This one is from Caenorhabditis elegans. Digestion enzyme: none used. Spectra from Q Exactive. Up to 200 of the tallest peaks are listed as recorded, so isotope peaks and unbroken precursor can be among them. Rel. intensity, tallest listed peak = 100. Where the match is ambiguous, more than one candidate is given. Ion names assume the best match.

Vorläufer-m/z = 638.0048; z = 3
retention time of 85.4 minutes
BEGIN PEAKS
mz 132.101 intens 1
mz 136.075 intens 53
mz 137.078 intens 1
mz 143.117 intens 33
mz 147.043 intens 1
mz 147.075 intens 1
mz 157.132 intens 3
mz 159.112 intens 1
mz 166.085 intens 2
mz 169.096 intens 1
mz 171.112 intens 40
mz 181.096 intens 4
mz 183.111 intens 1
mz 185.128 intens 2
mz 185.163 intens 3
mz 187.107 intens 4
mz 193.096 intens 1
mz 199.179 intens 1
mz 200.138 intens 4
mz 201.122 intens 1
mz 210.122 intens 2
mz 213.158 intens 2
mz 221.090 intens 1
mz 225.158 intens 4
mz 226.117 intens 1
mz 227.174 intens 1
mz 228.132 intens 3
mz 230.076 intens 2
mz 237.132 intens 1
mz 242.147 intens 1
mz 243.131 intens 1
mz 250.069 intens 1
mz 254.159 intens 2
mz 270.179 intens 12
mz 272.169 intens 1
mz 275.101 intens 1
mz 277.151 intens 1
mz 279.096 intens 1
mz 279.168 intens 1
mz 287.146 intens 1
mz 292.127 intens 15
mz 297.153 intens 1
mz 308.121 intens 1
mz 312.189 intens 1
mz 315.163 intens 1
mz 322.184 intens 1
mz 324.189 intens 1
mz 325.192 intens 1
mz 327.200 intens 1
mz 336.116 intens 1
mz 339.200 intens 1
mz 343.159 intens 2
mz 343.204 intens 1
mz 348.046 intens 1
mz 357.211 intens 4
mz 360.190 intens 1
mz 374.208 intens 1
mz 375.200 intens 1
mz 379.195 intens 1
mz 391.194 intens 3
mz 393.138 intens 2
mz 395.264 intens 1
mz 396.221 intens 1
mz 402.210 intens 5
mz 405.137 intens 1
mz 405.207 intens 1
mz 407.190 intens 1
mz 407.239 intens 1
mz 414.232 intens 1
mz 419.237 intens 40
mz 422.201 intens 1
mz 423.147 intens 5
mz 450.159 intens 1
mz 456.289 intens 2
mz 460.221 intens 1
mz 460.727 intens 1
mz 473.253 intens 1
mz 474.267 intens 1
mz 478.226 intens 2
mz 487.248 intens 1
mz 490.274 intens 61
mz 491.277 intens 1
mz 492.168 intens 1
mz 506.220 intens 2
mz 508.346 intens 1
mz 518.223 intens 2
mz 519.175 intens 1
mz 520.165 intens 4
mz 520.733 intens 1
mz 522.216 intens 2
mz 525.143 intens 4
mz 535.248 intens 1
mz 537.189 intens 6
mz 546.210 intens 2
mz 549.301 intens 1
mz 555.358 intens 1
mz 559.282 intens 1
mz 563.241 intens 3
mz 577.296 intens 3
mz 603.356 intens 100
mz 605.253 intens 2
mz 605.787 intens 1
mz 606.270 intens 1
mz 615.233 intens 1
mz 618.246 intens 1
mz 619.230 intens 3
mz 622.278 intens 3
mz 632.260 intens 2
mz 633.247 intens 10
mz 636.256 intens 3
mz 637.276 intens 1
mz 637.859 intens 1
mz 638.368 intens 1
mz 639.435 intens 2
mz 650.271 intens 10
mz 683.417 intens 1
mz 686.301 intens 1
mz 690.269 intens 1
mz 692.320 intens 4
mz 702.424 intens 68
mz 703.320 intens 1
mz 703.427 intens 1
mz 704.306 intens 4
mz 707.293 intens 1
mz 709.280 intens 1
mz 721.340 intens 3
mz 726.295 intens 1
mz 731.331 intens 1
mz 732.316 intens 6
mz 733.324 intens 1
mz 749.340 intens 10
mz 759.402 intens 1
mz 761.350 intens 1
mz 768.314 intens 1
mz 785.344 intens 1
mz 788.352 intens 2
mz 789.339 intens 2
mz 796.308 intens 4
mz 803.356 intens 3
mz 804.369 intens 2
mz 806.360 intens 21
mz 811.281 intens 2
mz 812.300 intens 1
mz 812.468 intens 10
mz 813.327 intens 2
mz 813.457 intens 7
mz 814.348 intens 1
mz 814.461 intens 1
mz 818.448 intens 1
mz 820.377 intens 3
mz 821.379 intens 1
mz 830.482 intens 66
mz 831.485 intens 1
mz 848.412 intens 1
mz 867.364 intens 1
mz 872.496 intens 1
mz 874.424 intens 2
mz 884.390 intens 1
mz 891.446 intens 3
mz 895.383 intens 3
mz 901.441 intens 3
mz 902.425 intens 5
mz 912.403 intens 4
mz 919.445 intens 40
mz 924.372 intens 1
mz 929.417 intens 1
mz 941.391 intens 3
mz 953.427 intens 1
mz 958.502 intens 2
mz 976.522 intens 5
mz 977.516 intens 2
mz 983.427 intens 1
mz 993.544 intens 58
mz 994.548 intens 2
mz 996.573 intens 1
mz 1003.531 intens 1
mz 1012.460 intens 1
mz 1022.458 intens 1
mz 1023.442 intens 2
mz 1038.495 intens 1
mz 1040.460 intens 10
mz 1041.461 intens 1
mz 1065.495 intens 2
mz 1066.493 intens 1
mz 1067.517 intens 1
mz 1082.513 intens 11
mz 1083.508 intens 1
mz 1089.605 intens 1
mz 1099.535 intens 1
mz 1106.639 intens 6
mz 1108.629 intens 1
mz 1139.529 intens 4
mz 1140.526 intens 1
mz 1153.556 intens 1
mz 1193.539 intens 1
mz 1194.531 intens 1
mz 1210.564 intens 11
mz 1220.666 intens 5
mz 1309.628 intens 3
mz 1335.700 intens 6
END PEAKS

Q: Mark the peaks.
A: 166.085 -> y1; 322.184 -> y2; 419.237 -> y3; 210.122 -> y3²⁺; 490.274 -> y4; 603.356 -> y5; 702.424 -> y6; 830.482 -> y7; 993.544 -> y8; 1220.666 -> y10; 1335.700 -> y11; 171.112 -> b2; 270.179 -> b3; 357.211 -> b4; 414.232 -> b5; 577.296 -> b6; 692.320 -> b7; 806.360 -> b8; 919.445 -> b9; 1082.513 -> b10; 1210.564 -> b11; 1309.628 -> b12; 402.210 -> y3-NH3; 343.204 -> y6-NH3²⁺; 813.457 -> y7-NH3; 976.522 -> y8-NH3; 1089.605 -> y9-NH3; 339.200 -> b4-H2O; 396.221 -> b5-H2O; 559.282 -> b6-H2O; 788.352 -> b8-H2O; 789.339 -> b8-NH3; 901.441 -> b9-H2O; 902.425 -> b9-NH3; 1193.539 -> b11-NH3; 143.117 -> a2; 549.301 -> a6; 891.446 -> a9; 157.132 -> internal LA-CO; 159.112 -> internal VS-CO; 169.096 -> internal AP; 185.128 -> internal LA; 185.163 -> internal VL-CO; 187.107 -> internal VS; 193.096 -> internal GY-CO; 200.138 -> internal NI-CO; 213.158 -> internal VL; 221.090 -> internal GY; 228.132 -> internal NI; 230.076 -> internal DN; 254.159 -> internal PR; 277.151 -> internal IY; 279.096 -> internal YD; 292.127 -> internal YQ; 308.121 -> internal SGY; 336.116 -> internal GYD; 343.159 -> internal DNI; 391.194 -> internal NIY; 393.138 -> internal YDN; 405.207 -> internal IYQ; 407.190 -> internal VSGY; 423.147 -> internal SGYD; 450.159 -> internal GYDN; 506.220 -> internal YDNI; 136.075 -> Y immonium; 137.078 -> Y immonium 13C; 491.277 -> y4 13C; 703.427 -> y6 13C; 814.461 -> y7-NH3 13C; 831.485 -> y7 13C; 994.548 -> y8 13C; 1083.508 -> b10 13C

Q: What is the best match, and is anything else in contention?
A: AVVSGYDNIYQVLAPRF
Assignment confidence: confident, 99%

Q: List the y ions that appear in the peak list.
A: y1, y2, y3, y4, y5, y6, y7, y8, y10 and y11.

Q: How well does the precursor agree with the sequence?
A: The mass error is +1.8 ppm, as the calculated m/z is 638.0036.

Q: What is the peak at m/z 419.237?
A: m/z 419.237 = y3; the last 3 residues (PRF), charge 1+.